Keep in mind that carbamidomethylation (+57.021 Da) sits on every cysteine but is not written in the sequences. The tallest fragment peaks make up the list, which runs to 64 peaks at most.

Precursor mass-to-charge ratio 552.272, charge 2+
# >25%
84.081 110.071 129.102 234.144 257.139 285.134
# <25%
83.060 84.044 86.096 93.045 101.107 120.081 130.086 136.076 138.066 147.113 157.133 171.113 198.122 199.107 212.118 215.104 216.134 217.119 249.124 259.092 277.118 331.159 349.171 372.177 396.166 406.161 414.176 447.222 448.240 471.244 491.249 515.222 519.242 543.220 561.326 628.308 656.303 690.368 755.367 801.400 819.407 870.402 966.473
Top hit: HFEEIVDSK
P(correct): 0.99
Alternatives: -
Modified residues: none; Bonds covered: 8 of 8; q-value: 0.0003; From protein: DNA topoisomerase 1 (topA, P55991); Residues: 510-518; Neutral mass: 1102.529 Da
Interpreted peaks: {"y1": 147.113, "y2": 234.144, "y3": 349.171, "y4": 448.240, "y5": 561.326, "y6": 690.368, "y7": 819.407, "y8": 966.473, "b2": 285.134, "b3": 414.176, "b4": 543.220, "b5": 656.303, "b6": 755.367, "b7": 870.402, "y1-H2O": 129.102, "y1-NH3": 130.086, "y2-H2O": 216.134, "y2-NH3": 217.119, "y3-H2O": 331.159, "y7-H2O": 801.400, "b3-H2O": 396.166, "a2": 257.139, "a4": 515.222, "a5": 628.308, "int VD": 215.104, "int FE-CO": 249.124, "int EE": 259.092, "int FE": 277.118, "int EEI": 372.177, "int FEE": 406.161, "int EEIV": 471.244, "int FEEI": 519.242, "E-H2O immonium": 84.044, "K-NH3 immonium": 84.081, "L/I immonium": 86.096, "K immonium": 101.107, "H immonium": 110.071, "F immonium": 120.081}

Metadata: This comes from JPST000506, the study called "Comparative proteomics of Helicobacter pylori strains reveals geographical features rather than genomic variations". The sample: organism: Helicobacter pylori. Cleavage enzyme: trypsin.